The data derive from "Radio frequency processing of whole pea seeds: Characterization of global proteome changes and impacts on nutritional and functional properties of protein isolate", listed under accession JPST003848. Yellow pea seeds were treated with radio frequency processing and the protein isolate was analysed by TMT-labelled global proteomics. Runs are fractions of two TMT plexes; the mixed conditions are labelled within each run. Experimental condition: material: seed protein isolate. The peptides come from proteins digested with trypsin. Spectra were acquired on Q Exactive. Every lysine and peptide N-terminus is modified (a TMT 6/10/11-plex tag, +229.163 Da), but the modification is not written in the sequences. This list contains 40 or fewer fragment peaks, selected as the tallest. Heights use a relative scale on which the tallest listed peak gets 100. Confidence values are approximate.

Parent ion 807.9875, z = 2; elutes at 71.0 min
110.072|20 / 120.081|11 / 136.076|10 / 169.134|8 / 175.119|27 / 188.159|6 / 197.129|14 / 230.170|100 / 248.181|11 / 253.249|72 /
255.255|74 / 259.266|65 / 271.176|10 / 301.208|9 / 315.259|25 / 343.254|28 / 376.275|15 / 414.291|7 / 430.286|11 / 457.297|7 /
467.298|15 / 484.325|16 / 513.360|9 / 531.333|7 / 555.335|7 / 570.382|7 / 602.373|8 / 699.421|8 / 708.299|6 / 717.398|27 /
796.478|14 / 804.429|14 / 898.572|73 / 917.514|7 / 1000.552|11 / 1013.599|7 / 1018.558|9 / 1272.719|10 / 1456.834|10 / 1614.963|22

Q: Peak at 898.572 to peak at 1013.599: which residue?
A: Observed 115.027, residue mass 115.027, matched to asparagine (N) with deamidation.

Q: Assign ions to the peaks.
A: 175.119 y(1) +R; 484.325 y(4) +PVL; 898.572 y(8); 1013.599 y(9) +N(+0.98); 1272.719 y(12) +STA; 343.254 b(1) +I; 430.286 b(2) +S; 531.333 b(3) +T; 602.373 b(4) +A; 717.398 b(5) +N(+0.98); 804.429 b(6) +S; 917.514 b(7) +L; 1018.558 b(8) +T; 271.176 y(2)-17; 467.298 y(4)-17; 1000.552 b(8)-18; 315.259 a(1); 1614.963 precursor; 230.170 cleaved tag

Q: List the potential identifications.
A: ISTAN(+0.98)SLTLPVLR (0.99)

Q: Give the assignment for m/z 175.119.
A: The ion y(1) gives the peak at m/z 175.119; it corresponds to the last residue (R), charge 1+.

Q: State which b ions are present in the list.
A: b1, b2, b3, b4, b5, b6, b7 and b8.

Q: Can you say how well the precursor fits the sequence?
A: m/z calculated: 807.9850. Resulting error: +3.1 ppm.

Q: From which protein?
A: Legumin J (LEGJ, P05692, Pisum sativum), residues 353 to 365 (other genes whose proteins hold it: 1).